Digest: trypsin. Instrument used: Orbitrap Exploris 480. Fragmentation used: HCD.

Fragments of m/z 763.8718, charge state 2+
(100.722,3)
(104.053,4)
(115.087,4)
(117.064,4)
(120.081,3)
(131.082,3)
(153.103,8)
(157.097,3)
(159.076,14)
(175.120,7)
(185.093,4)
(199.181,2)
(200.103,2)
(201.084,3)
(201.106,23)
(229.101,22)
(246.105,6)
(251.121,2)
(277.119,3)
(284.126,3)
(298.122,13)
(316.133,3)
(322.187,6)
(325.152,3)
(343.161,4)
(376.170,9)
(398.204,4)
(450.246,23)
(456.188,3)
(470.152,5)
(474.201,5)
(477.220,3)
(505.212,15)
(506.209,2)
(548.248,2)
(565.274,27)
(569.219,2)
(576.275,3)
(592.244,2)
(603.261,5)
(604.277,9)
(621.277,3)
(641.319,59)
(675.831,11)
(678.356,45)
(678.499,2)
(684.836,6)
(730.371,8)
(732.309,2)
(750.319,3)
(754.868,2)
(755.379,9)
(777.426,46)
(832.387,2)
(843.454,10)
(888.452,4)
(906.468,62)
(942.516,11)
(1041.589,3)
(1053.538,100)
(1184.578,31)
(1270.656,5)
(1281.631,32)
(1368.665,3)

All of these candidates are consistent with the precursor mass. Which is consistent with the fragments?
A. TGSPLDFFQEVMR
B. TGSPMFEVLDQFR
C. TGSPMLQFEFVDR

Answer: B (TGSPMFEVLDQFR). Matched fragment ions of the b and y series: 9 for A, 19 for B and 11 for C.

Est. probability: 0.99
Peak assignments: 175.120: y1 | 322.187: y2 | 450.246: y3 | 565.274: y4 | 678.356: y5 | 777.426: y6 | 906.468: y7 | 1053.538: y8 | 1184.578: y9 | 1281.631: y10 | 641.319: y10++ | 1368.665: y11 | 684.836: y11++ | 159.076: b2 | 246.105: b3 | 343.161: b4 | 474.201: b5 | 621.277: b6 | 750.319: b7 | 548.248: y4-NH3 | 888.452: y7-H2O | 675.831: y11-H2O++ | 325.152: b4-H2O | 456.188: b5-H2O | 603.261: b6-H2O | 732.309: b7-H2O | 131.082: a2 | 754.868: precursor-H2O++ | 157.097: int SP-CO | 185.093: int SP | 201.106: int PM-CO | 229.101: int PM | 277.119: int FE | 298.122: int SPM-H2O | 316.133: int SPM | 376.170: int PMF | 505.212: int PMFE | 604.277: int PMFEV | 104.053: M immonium | 120.081: F immonium